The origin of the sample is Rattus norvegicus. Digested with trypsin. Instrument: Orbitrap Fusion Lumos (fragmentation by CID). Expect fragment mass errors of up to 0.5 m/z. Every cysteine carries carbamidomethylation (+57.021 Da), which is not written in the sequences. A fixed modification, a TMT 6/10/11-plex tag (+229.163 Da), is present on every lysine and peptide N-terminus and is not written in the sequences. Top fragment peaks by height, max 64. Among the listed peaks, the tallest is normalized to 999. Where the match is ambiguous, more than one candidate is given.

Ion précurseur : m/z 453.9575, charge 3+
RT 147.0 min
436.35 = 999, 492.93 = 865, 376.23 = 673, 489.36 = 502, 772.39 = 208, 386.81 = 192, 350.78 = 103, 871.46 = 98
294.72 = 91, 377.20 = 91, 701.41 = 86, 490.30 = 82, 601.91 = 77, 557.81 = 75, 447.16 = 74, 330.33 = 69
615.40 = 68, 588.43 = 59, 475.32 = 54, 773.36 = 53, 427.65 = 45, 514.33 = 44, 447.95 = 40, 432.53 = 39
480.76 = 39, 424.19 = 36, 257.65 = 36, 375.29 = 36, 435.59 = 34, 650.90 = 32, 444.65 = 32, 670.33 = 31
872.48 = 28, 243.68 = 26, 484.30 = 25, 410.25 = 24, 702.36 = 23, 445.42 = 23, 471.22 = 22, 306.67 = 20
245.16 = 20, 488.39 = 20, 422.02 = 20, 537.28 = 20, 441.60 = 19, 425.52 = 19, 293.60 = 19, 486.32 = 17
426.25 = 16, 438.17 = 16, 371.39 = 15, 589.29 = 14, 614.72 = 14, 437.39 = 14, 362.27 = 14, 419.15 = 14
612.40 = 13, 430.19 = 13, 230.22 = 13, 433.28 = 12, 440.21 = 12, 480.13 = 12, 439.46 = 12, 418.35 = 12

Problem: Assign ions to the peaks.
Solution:
376.23: y1
489.36: y2
588.43: y3
294.72: y3^2
330.33: y4^2
701.41: b5
772.39: b6
386.81: b6^2
871.46: b7
436.35: b7^2
492.93: b8^2
377.20: y1 isotope
490.30: y2 isotope
589.29: y3 isotope
702.36: b5 isotope
773.36: b6 isotope
872.48: b7 isotope

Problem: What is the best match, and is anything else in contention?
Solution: LSDGVAVLK
Probability correct: 90%
Close rivals: TGAEALVLK (10%)
Another sequence also explains some of the peaks.

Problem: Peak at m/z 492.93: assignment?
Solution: Identity of m/z 492.93: b8^2 - the first 8 residues (LSDGVAVL), charge 2+.

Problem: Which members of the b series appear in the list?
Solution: b5, b6, b7 and b8.

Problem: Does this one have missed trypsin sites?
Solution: Zero missed sites.

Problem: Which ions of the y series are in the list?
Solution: y1, y2, y3 and y4.